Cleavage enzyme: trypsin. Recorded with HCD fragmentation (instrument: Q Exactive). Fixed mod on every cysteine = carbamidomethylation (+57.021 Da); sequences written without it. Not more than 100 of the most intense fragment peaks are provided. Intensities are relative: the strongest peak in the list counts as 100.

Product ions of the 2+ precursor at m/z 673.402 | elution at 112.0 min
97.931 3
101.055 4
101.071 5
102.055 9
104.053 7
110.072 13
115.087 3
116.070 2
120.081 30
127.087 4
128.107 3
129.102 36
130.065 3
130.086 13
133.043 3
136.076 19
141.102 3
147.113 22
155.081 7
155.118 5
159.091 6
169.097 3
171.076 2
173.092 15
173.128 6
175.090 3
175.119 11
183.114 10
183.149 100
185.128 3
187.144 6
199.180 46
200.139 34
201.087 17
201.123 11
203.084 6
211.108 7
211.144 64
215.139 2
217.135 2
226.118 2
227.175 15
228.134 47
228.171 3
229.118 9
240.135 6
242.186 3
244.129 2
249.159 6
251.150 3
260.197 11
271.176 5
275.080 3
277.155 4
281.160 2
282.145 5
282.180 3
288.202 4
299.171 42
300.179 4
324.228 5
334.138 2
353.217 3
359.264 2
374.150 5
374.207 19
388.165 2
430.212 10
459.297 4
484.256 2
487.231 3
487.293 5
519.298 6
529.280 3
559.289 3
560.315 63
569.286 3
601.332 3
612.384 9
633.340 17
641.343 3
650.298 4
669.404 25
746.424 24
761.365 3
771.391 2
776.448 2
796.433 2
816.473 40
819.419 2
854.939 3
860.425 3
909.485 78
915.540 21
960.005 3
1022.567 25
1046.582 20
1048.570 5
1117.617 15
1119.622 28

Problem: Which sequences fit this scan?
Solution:
- LLPLYINCVLK	near certain

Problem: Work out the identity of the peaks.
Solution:
y1-H2O	129.102
y1-NH3	130.086
Imm-C(cam)	133.043
Imm-Y	136.076
y1	147.113
a2	199.180
b2	227.175
y2-H2O	242.186
y2	260.197
b3	324.228
y3	359.264
internal NCV	374.150
internal PLY	374.207
internal INC	388.165
internal INCV	487.231
internal LPLY	487.293
y4	519.298
y9++	560.315
internal PLYIN	601.332
y5	633.340
y6	746.424
internal PLYINC	761.365
y7	909.485
y8	1022.567
y9	1119.622

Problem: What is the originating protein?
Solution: Protein transport protein Sec24C (NEMVEDRAFT_v1g103120, A7S3D9), residues 742 to 752.